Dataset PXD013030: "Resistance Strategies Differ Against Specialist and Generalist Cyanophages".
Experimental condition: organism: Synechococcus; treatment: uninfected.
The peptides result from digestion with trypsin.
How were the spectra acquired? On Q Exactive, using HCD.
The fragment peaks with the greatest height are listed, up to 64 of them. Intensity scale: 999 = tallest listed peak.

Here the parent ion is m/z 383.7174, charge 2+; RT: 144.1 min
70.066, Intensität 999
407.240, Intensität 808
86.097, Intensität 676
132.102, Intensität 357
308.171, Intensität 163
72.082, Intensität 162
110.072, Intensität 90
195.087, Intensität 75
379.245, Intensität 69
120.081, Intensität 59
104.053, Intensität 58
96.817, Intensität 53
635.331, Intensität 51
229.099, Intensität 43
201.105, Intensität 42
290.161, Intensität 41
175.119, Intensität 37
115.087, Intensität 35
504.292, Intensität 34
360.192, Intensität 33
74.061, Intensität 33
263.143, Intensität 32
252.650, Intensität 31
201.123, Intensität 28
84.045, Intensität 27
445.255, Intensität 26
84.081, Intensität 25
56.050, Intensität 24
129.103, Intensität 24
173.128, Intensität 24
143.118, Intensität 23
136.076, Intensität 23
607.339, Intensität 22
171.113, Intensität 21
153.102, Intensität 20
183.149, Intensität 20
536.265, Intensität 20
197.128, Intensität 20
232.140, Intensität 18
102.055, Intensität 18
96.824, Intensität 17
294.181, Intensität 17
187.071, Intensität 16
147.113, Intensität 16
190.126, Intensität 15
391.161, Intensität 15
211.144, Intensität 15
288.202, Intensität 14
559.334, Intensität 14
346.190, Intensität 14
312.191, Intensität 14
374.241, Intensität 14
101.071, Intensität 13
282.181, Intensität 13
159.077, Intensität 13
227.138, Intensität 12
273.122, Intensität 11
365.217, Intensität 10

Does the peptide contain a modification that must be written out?
No.

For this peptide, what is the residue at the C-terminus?
That is leucine or isoleucine (L/I).

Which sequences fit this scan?
HGLVPML (prob. 0.85)

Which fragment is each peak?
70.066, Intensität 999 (Imm-P)
407.240, Intensität 808 (b4)
86.097, Intensität 676 (Imm-L/I)
132.102, Intensität 357 (y1)
308.171, Intensität 163 (b3)
72.082, Intensität 162 (Imm-V)
110.072, Intensität 90 (Imm-H)
195.087, Intensität 75 (b2)
379.245, Intensität 69 (a4)
120.081, Intensität 59 (?)
104.053, Intensität 58 (Imm-M)
96.817, Intensität 53 (?)
635.331, Intensität 51 (b6)
229.099, Intensität 43 (PM internal)
201.105, Intensität 42 (PM-CO internal)
290.161, Intensität 41 (b3-H2O)
175.119, Intensität 37 (?)
115.087, Intensität 35 (?)
504.292, Intensität 34 (b5)
360.192, Intensität 33 (y3)
74.061, Intensität 33 (?)
263.143, Intensität 32 (y2)
252.650, Intensität 31 (b5++)
201.123, Intensität 28 (?)
84.045, Intensität 27 (?)
445.255, Intensität 26 (?)
84.081, Intensität 25 (?)
56.050, Intensität 24 (?)
129.103, Intensität 24 (?)
173.128, Intensität 24 (?)
143.118, Intensität 23 (GL-CO internal)
136.076, Intensität 23 (?)
607.339, Intensität 22 (a6)
171.113, Intensität 21 (GL internal)
153.102, Intensität 20 (?)
183.149, Intensität 20 (?)
536.265, Intensität 20 (?)
197.128, Intensität 20 (VP internal)
232.140, Intensität 18 (?)
102.055, Intensität 18 (?)
96.824, Intensität 17 (?)
294.181, Intensität 17 (?)
187.071, Intensität 16 (?)
147.113, Intensität 16 (?)
190.126, Intensität 15 (?)
391.161, Intensität 15 (?)
211.144, Intensität 15 (?)
288.202, Intensität 14 (?)
559.334, Intensität 14 (?)
346.190, Intensität 14 (?)
312.191, Intensität 14 (?)
374.241, Intensität 14 (?)
101.071, Intensität 13 (?)
282.181, Intensität 13 (?)
159.077, Intensität 13 (?)
227.138, Intensität 12 (?)
273.122, Intensität 11 (?)
365.217, Intensität 10 (?)

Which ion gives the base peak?
m/z: 70.066 | Ion: Imm-P | Description: the immonium ion of proline

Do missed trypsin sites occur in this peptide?
No missed cleavages.

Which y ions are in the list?
y1, y2 and y3.

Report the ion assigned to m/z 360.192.
At m/z 360.192 the ion is y3, which denotes the last 3 residues (PML), charge 1+.